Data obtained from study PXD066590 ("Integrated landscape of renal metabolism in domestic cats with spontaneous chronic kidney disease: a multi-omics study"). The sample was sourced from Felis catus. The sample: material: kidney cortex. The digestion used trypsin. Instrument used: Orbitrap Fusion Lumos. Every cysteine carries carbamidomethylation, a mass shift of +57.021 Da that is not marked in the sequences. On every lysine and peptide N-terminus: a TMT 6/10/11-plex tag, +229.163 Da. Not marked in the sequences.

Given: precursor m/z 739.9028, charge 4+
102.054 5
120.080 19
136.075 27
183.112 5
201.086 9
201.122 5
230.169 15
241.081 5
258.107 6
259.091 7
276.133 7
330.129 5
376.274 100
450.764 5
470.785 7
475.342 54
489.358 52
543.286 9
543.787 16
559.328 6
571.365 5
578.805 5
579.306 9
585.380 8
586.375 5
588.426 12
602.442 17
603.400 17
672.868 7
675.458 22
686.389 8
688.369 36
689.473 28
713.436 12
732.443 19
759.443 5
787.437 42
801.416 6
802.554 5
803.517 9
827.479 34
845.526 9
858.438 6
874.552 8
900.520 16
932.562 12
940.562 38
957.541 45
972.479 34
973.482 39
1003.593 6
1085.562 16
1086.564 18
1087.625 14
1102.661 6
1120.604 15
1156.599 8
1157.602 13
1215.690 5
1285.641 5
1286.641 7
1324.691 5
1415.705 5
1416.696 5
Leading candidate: TVEEVLGYFGVNESTGLSLEQVK, very strong
Error: -0.9 ppm
Cleavages seen: 14 of 22
Protein's organism: Felis catus
Measured neutral mass: 2955.582 Da
Stretches of unproven order: T1-E3, F9-G10, V11-T15, G16-L17
What each peak is: 102.054 is imm E, 120.080 is imm F, 136.075 is imm Y, 183.112 is int LS-H2O, 201.122 is int LS, 230.169 is cleaved tag, 241.081 is int EE-H2O, 258.107 is int EQ, 259.091 is int EE, 376.274 is y1, 475.342 is y2, 559.328 is b3, 586.375 is y3-NH3, 603.400 is y3, 688.369 is b4, 732.443 is y4, 759.443 is a5, 787.437 is b5, 845.526 is y5, 900.520 is b6, 932.562 is y6, 957.541 is b7, 1102.661 is y8, 1120.604 is b8, 1324.691 is b10